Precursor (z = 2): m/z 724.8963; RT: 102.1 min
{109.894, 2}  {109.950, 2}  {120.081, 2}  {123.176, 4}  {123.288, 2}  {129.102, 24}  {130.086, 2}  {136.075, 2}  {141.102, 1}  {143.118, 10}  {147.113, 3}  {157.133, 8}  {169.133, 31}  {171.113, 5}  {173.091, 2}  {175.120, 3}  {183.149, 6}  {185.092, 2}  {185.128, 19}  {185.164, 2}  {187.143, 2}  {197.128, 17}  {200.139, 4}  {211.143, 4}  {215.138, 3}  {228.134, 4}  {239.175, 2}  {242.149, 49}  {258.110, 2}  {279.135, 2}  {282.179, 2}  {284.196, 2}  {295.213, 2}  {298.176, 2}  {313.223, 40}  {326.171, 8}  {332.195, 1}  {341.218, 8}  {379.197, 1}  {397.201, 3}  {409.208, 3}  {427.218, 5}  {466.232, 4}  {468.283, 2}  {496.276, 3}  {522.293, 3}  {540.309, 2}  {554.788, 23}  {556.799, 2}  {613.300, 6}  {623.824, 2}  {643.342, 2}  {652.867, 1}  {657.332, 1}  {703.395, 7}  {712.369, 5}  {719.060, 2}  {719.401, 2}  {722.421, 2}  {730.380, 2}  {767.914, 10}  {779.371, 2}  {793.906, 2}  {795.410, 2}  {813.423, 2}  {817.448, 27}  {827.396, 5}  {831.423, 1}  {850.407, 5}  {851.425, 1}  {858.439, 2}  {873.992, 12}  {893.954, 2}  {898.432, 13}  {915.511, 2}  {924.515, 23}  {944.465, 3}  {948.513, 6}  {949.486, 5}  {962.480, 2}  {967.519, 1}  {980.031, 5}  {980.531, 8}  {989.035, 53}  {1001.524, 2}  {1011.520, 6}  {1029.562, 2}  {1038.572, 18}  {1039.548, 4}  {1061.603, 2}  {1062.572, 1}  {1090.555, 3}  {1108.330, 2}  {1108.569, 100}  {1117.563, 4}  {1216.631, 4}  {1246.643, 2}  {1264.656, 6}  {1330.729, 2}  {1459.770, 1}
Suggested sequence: LAGVPLADVFSTMK - very high
PTMs: none
Monoisotopic mass: 1447.7745 Da
Error: +2.5 ppm
Backbone bonds with an ion: 11 of 13
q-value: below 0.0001
Residues whose order the peaks leave open: L1-A2, T12-M13
Peak identities:
- immonium F, 120.08
- y1-H2O, 129.10
- y1-NH3, 130.09
- y1, 147.11
- a2, 157.13
- b2, 185.13
- internal AGV, 228.13
- b3, 242.15
- internal PLA, 282.18
- a4, 313.22
- b4, 341.22
- y3, 379.20
- y4, 466.23
- internal PLADV, 496.28
- y10++, 554.79
- y5, 613.30
- y12-H2O++, 623.82
- internal PLADVF, 643.34
- y6, 712.37
- b8-H2O, 719.40
- y7, 827.40
- y8, 898.43
- y9, 1011.52
- y10-H2O, 1090.56
- y10, 1108.57
- y12-H2O, 1246.64
- y12, 1264.66

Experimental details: Digestion was done with trypsin. Fragmentation: HCD; instrument: Orbitrap Exploris 480.